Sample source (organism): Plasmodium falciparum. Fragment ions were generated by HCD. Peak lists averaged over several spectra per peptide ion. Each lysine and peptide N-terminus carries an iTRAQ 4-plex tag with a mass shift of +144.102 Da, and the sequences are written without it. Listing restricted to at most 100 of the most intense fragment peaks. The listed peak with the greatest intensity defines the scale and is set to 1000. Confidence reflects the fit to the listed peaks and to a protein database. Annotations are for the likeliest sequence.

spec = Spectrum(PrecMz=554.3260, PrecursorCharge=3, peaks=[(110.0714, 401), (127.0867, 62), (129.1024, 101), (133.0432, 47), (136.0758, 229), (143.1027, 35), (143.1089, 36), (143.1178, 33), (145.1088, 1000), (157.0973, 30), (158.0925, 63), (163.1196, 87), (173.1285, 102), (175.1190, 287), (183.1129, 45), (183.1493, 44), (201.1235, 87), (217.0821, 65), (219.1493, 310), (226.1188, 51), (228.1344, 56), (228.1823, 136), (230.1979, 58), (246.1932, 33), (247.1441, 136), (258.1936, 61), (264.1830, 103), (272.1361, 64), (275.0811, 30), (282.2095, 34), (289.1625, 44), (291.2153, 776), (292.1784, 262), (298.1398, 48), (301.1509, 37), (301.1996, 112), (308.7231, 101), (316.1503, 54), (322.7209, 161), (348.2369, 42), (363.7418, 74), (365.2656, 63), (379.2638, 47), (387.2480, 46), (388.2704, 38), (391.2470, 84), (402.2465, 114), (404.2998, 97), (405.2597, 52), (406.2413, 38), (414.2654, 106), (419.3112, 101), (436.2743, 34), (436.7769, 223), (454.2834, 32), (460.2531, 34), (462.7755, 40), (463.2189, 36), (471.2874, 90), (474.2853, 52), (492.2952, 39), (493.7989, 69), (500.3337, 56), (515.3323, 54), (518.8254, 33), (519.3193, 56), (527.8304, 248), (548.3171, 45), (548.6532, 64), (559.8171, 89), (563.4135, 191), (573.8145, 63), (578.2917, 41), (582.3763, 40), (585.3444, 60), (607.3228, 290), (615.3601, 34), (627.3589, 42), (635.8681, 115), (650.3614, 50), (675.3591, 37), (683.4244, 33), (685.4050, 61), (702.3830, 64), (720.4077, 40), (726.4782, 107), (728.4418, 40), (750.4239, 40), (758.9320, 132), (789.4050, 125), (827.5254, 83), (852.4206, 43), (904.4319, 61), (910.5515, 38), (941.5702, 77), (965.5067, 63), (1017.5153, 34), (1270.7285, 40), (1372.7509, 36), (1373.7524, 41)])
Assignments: 291.2153 -> y1, 563.4135 -> y2, 282.2095 -> y2++, 726.4782 -> y3, 363.7418 -> y3++, 827.5254 -> y4, 414.2654 -> y4++, 941.5702 -> y5, 471.2874 -> y5++, 527.8304 -> y6++, 585.3444 -> y7++, 1270.7285 -> y8, 635.8681 -> y8++, 685.4050 -> y9++, 292.1784 -> b1, 391.2470 -> b2, 492.2952 -> b3, 607.3228 -> b4, 720.4077 -> b5, 405.2597 -> y4-H2O++, 462.7755 -> y5-NH3++, 518.8254 -> y6-H2O++, 519.3193 -> y6-NH3++, 627.3589 -> y8-NH3++, 474.2853 -> b3-H2O, 264.1830 -> a1, 548.6532 -> parent-NH3+++, 298.1398 -> internal VTD-H2O, 316.1503 -> internal VTD, 136.0758 -> Y immonium, 145.1088 -> intact tag
Peptide call: FVTDLNTYKK (prob. 0.99)
Modified residues: only the fixed ones
Bonds covered: 9 of 9